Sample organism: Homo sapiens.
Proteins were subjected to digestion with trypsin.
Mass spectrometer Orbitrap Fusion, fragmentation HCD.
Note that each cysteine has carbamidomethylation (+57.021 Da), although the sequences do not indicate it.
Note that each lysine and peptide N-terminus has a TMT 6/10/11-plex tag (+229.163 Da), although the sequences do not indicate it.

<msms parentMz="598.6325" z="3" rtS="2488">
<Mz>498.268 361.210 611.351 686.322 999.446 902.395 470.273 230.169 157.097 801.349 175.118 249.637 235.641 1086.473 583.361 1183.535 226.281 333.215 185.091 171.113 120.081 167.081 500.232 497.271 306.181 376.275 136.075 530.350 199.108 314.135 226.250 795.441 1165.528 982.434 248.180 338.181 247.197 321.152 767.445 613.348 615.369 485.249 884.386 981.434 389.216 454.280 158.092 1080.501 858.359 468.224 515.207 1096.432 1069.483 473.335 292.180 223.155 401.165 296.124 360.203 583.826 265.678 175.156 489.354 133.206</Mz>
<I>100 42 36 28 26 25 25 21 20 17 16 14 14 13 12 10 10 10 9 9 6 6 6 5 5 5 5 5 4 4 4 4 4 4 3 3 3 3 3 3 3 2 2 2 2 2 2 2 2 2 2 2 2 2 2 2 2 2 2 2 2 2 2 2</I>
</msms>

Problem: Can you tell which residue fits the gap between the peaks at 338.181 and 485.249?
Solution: The gap amounts to 147.068; the matching residue is phenylalanine (F) at residue mass 147.068.

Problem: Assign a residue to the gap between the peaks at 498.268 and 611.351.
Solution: The spacing of 113.083 matches leucine or isoleucine (L/I), whose residue mass is 113.084.

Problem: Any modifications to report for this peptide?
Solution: No, there is none to report.

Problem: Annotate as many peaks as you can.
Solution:
mz,ion
175.118,y1
338.181,y2
485.249,y3
686.322,y5
801.349,y6
902.395,y7
999.446,y8
500.232,y8^2+
1086.473,y9
1183.535,y10
361.210,b1
498.268,b2
249.637,b2^2+
611.351,b3
306.181,b3^2+
795.441,b5
497.271,b7^2+
158.092,y1-NH3
321.152,y2-NH3
468.224,y3-NH3
884.386,y7-H2O
981.434,y8-H2O
1165.528,y10-H2O
389.216,b5-H2O^2+
333.215,a1
470.273,a2
583.361,a3
767.445,a5
157.097,int PS-CO
167.081,int PS-H2O
171.113,int PT-CO
185.091,int PS
199.108,int PT
296.124,int PTD-H2O
314.135,int PTD
401.165,int SPTD
515.207,int PTDSN
120.081,F immonium
136.075,Y immonium
230.169,tag ion

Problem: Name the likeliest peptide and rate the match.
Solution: MHLPSPTDSNFYR - 99%

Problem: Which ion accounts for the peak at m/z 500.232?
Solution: The identity of the m/z 500.232 peak is y8^2+: the last 8 residues (PTDSNFYR), charge 2+.

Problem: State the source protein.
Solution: Epidermal growth factor receptor (EGFR, P00533), residues 987 to 999.

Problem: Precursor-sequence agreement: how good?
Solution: The m/z should be 598.6329 in theory, so the error is -0.7 ppm.

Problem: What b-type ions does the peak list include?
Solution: b1, b2, b3, b5 and b7.